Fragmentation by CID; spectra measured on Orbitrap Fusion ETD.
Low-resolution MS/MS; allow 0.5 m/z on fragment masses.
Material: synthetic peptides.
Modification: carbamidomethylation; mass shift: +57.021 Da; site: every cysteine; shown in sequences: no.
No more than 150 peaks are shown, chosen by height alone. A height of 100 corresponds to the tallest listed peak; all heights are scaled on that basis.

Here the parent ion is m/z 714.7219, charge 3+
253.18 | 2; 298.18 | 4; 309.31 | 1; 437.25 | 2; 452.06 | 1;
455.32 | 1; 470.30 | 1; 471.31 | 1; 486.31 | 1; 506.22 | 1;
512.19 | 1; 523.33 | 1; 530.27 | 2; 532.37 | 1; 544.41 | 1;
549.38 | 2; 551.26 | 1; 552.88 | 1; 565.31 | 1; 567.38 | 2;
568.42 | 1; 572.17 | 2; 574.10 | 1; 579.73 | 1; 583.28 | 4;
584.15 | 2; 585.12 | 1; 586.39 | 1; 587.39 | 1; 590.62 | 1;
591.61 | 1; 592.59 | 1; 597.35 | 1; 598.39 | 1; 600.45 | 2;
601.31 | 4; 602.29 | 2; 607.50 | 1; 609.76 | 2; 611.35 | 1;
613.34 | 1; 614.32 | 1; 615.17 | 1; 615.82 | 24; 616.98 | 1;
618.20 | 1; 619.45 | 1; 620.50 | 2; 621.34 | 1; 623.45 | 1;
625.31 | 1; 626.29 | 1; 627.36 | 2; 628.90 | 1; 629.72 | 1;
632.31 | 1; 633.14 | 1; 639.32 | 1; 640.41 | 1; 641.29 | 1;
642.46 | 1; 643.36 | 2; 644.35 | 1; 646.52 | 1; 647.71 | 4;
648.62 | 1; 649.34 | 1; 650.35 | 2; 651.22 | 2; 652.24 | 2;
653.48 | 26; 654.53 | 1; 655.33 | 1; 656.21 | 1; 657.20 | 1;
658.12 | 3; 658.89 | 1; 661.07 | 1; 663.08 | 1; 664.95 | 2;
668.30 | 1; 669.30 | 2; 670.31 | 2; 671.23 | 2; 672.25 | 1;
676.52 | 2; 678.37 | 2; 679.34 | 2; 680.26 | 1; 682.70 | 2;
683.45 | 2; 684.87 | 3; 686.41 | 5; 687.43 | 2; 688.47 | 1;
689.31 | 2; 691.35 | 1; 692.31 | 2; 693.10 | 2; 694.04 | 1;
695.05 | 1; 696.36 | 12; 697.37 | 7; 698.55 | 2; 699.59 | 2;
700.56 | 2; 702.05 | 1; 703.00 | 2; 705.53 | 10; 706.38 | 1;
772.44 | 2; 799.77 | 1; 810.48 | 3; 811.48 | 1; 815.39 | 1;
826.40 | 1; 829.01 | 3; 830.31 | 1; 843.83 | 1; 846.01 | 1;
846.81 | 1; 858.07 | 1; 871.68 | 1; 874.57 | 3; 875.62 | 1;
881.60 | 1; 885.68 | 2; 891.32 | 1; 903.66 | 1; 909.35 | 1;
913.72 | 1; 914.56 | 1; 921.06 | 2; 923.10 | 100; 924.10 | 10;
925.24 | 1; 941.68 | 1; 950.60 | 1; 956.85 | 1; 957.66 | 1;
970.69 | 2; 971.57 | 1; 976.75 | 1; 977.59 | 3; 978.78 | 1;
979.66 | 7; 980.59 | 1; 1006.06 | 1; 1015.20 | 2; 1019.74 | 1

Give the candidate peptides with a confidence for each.
* LALPGAGIPFWSHHGDAILGL (confident)

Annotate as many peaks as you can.
601.31,y6
810.48,y15++
874.57,y17++
923.10,y18++
615.82,y18+++
979.66,y19++
653.48,y19+++
298.18,b3
829.01,b16++
921.06,b18++
977.59,b19++
602.29,y6 13C

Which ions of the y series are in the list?
y6, y15, y17, y18 and y19.